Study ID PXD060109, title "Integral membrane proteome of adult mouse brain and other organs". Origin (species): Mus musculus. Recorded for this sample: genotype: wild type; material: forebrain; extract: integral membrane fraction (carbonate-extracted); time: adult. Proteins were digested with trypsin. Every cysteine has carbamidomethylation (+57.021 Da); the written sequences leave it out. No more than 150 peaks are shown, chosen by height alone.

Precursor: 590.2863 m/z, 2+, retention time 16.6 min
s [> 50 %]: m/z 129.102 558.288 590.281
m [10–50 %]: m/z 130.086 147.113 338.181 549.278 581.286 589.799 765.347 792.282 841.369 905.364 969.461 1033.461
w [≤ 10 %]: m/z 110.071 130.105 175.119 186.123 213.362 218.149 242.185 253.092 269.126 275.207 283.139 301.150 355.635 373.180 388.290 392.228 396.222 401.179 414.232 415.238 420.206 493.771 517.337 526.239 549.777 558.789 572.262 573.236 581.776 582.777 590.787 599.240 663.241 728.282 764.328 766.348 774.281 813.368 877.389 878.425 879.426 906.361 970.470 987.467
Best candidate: ERDM(ox)DELKK (0.99)
Modifications: oxidation on M4 | Formula: C47H82N14O19S | Theoretical neutral mass: 1178.5601 Da | Share of listed intensity explained: 54% | Bonds covered: 5 of 8 | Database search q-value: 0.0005 | Protein match: Sodium/potassium-transporting ATPase subunit alpha-1 (Atp1a1, Q8VDN2) | Protein's organism: Mus musculus | Residues whose order the peaks leave open: E1-D3, M4-D5
What each peak is:
y(1): 147.11
y(2): 275.21
y(3): 388.29
y(4): 517.34
b(3): 401.18
b(5): 663.24
b(6): 792.28
b(7): 905.36
b(8): 1033.46
y(1)-H2O: 129.10
y(1)-NH3: 130.09
y(7)-NH3: 877.39
b(2)-NH3: 269.13
b(5)-CH4SO: 599.24
b(6)-CH4SO: 728.28
b(6)-H2O: 774.28
b(7)-CH4SO: 841.37
b(8)-CH4SO: 969.46
a(3): 373.18
precursor-CH4SO 2+: 558.29
precursor-H2O 2+: 581.29
precursor-NH3 2+: 581.78
y(1)-H2O 13C: 130.11
precursor-CH4SO 2+ 13C: 558.79
b(7) 13C: 906.36
b(8)-CH4SO 13C: 970.47